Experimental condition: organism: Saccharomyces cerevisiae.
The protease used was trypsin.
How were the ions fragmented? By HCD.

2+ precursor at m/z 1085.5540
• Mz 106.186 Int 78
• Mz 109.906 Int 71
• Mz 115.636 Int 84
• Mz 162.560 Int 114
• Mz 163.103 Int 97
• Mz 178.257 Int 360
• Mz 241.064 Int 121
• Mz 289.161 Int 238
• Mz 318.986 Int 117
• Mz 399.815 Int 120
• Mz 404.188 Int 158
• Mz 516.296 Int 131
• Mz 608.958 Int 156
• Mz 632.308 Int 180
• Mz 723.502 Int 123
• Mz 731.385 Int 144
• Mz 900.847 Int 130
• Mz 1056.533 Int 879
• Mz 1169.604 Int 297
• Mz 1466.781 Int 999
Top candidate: SLSSSNQPSLLPEVVLN(deam)DNR
How sure: probable
Monoisotopic mass: 2169.0913 Da
Mass error: +1.0 ppm
Intensity explained: 60%
Cleavages seen: 6 of 19
Neutral mass: 2169.093 Da
Explained peaks: 289.16 is y(2), 404.19 is y(3), 632.31 is y(5), 1056.53 is y(9), 1169.60 is y(10), 1466.78 is y(13)